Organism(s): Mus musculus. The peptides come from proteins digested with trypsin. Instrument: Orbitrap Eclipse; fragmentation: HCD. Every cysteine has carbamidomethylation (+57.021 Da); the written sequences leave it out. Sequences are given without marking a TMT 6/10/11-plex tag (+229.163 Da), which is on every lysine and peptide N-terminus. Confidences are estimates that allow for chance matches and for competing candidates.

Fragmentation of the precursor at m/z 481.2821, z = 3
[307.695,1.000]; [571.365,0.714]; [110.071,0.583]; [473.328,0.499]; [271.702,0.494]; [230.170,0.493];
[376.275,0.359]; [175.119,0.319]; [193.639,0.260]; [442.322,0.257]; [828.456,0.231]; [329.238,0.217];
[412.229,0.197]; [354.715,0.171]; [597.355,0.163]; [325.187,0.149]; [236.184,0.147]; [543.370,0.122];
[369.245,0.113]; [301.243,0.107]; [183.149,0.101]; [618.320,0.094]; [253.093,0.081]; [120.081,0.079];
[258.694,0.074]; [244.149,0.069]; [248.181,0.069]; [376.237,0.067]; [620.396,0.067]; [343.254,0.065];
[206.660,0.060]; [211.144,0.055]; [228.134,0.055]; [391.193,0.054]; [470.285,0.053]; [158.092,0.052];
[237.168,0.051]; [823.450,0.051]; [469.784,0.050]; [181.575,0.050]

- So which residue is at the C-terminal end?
  Arginine, symbol R.

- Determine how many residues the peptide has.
  The peptide is 10 residues long.

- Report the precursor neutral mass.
  Using (m/z − 1.00728) × 3, the mass is 1440.824 Da.

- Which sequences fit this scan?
  RLDPINLTDR (prob. 0.99)

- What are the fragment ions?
    307.695 b3^2
  230.170 whole tag
  175.119 y1
  193.639 b1^2
  828.456 y7
  597.355 b3-NH3
  325.187 int(PIN)
  618.320 y5
  391.193 y3
  470.285 b6^2 isotope
  158.092 y1-NH3
  469.784 b6^2

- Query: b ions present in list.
  b1, b3 and b6.